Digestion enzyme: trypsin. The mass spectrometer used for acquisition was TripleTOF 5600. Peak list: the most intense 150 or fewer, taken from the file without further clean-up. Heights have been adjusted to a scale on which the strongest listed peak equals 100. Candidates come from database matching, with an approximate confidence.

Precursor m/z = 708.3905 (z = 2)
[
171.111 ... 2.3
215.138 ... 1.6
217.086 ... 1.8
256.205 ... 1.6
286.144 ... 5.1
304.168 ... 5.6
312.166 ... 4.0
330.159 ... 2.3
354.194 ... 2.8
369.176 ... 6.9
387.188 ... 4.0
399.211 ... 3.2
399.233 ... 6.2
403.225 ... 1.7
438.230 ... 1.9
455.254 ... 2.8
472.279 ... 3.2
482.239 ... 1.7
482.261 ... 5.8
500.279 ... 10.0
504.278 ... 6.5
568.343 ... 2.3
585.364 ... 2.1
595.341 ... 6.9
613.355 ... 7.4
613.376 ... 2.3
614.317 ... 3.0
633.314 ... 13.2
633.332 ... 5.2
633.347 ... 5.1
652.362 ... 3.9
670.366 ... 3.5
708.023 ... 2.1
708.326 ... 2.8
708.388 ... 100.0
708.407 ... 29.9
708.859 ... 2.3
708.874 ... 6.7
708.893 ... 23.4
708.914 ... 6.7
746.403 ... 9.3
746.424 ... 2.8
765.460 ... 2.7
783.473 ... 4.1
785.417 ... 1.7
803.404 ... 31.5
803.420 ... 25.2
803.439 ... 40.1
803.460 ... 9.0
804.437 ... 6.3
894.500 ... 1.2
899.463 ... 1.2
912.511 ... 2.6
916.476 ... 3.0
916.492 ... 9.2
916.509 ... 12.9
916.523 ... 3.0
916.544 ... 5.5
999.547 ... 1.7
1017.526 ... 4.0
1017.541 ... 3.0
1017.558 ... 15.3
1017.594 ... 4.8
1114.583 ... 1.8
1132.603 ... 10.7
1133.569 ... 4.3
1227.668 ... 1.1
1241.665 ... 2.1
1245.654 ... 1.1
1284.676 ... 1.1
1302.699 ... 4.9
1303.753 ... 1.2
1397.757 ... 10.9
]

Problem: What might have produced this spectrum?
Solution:
#1 LGLDTLGIETVER, probability 0.99

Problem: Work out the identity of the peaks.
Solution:
- y3, 403.23
- y4, 504.28
- y5, 633.31
- y6, 746.40
- y7, 803.42
- y8, 916.51
- y9, 1017.56
- y10, 1132.60
- y11, 1245.65
- y12, 1302.70
- b2, 171.11
- b5, 500.28
- b6, 613.36
- b7, 670.37
- b8, 783.47
- b9, 912.51
- b12, 1241.67
- y7-H2O, 785.42
- y9-H2O, 999.55
- y10-H2O, 1114.58
- y11-H2O, 1227.67
- y12-H2O, 1284.68
- b5-H2O, 482.26
- b6-H2O, 595.34
- b7-H2O, 652.36
- b8-H2O, 765.46
- b9-H2O, 894.50
- a3, 256.21
- a5, 472.28
- a6, 585.36
- parent²⁺, 708.39
- int. TL, 215.14
- int. GLDT, 387.19

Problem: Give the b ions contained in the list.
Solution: b2, b5, b6, b7, b8, b9 and b12.